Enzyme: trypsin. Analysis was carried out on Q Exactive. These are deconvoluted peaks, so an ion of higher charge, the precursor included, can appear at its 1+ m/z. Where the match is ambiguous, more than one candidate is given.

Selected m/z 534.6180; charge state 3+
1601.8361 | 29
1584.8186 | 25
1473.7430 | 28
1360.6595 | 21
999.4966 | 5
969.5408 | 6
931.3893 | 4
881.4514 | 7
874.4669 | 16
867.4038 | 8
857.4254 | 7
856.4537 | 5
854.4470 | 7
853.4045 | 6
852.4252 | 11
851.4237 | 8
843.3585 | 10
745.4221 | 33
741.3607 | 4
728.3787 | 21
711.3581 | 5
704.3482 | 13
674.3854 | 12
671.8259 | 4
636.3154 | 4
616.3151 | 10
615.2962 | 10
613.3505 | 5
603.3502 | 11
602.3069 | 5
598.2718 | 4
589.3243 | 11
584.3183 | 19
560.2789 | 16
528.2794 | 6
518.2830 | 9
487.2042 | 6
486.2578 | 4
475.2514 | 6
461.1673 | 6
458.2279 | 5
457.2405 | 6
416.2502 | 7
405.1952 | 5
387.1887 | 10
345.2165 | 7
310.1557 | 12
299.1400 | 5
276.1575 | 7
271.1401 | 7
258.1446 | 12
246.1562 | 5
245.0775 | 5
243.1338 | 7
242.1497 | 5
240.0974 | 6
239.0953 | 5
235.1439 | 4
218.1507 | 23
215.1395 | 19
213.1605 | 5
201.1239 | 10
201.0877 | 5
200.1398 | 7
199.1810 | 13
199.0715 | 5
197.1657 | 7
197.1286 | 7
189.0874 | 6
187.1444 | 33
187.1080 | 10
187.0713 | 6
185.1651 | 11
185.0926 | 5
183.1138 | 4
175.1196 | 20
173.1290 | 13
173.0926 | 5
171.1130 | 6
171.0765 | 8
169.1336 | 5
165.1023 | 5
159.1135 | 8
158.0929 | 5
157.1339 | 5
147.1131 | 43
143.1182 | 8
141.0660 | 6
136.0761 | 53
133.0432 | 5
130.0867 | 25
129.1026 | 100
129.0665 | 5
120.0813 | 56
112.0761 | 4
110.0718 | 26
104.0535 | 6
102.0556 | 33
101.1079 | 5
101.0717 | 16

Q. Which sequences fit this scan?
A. KLEDELEAAKQEAK
Assignment confidence: very strong, 99%
Other possibilities: none found

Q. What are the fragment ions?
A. imm Q = 101.0717, a_1 = 101.1079, imm E = 102.0556, y_1-H2O = 129.1026, y_1-NH3 = 130.0867, y_1 = 147.1131, y_2-H2O = 200.1398, y_2-NH3 = 201.1239, y_2 = 218.1507, y_4-H2O = 457.2405, y_4-NH3 = 458.2279, y_4 = 475.2514, b_4 = 486.2578, internal LEDE = 487.2042, b_5-NH3 = 598.2718, y_5 = 603.3502, b_5 = 615.2962, y_11²⁺ = 616.3151, y_12-H2O²⁺ = 671.8259, y_6 = 674.3854, b_6-NH3 = 711.3581, b_6 = 728.3787, y_7 = 745.4221, y_8-H2O = 856.4537, b_7 = 857.4254, y_8 = 874.4669, y_9-H2O = 969.5408, b_9 = 999.4966, y_12 = 1360.6595, y_13 = 1473.7430, p = 1601.8361

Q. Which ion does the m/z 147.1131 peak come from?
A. At m/z 147.1131: y_1, corresponding to the last residue (K), charge 1+.

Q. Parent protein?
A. Flagellar attachment zone protein 1 conserved domain-containing protein (Tb10.70.7320, Q38CF6), residues 831 to 844.